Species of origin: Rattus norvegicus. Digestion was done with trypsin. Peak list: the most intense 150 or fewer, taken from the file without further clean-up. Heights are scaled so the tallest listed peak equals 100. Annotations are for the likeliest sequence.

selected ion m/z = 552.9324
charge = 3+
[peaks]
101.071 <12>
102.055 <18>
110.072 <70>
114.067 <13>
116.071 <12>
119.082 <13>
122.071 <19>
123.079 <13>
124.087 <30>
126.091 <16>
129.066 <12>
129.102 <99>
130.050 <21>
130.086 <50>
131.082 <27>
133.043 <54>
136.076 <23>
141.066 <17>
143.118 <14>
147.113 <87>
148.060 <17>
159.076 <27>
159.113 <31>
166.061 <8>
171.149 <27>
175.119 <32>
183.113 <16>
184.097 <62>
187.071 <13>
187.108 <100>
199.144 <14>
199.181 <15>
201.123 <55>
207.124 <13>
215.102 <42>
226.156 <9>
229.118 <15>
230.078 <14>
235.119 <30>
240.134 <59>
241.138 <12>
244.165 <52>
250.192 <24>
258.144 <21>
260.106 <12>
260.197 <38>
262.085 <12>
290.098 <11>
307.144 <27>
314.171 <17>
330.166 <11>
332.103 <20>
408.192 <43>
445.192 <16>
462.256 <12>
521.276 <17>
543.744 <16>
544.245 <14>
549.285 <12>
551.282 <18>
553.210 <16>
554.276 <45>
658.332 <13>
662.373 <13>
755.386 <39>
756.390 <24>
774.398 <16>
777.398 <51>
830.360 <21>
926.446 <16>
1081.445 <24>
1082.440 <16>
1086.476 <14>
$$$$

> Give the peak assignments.
147.11 y1 | 307.14 y2 | 408.19 y3 | 521.28 y4 | 658.33 y5 | 755.39 y6 | 926.45 y8 | 1086.48 y9 | 543.74 y9^2+ | 159.08 b2 | 258.14 b3 | 129.10 y1-18 | 130.09 y1-17 | 141.07 b2-18 | 240.13 b3-18 | 131.08 a2 | 314.17 VVD internal | 332.10 C[Carbamidomethyl]GN internal | 110.07 imm. H | 133.04 imm. C(cam) | 241.14 b3-18 13C | 544.25 y9^2+ 13C | 756.39 y6 13C

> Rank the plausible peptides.
ASVVDVC[Carbamidomethyl]GNPHITC[Carbamidomethyl]K
Confidence: 99%

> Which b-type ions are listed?
b2 and b3.

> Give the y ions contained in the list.
y1, y2, y3, y4, y5, y6, y8 and y9.